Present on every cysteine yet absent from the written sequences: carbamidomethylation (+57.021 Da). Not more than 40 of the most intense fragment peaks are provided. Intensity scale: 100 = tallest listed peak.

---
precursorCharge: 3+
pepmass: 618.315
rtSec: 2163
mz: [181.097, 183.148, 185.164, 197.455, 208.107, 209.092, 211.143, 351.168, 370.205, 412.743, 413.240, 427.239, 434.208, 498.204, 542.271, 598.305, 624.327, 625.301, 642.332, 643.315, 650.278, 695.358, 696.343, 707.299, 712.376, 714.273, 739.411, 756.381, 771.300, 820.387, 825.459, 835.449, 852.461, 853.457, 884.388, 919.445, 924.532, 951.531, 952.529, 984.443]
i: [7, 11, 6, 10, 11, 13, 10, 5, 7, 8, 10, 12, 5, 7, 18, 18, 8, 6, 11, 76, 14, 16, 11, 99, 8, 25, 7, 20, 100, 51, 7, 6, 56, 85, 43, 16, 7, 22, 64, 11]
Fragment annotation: 351.168 = y3, 498.204 = y4, 714.273 = y6, 771.300 = y7, 884.388 = y8, 434.208 = y4-CH4SO, 650.278 = y6-CH4SO, 707.299 = y7-CH4SO, 820.387 = y8-CH4SO, 208.107 = b2-H2O, 209.092 = b2-NH3, 542.271 = b5-NH3, 642.332 = b6-H2O, 643.315 = b6-NH3, 852.461 = b8-H2O, 853.457 = b8-NH3, 951.531 = b9-H2O, 952.529 = b9-NH3, 183.148 = int(PL-CO), 211.143 = int(PL)
Best hit: QPPVHTPLVIGSEM(ox)GM(ox)K [90%]
Mods: oxidation on M14 and oxidation on M16
Backbone bonds with an ion: 5 of 16
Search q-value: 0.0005
Species: Sordaria macrospora
Precursor neutral mass: 1851.923 Da
Stretches of unproven order: Q1-V9, S12-E13, G15-K17

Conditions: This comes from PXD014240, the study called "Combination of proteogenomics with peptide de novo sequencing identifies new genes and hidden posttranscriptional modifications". Sample: Sordaria macrospora. Recorded for this sample: strain: R19027 (wild type); genotype: wild type; genome: PRJNA391581; material: mycelium; time: 7 days; medium: BMM liquid medium; method: trypsin digestion, pH 8. Cleavage enzyme: trypsin.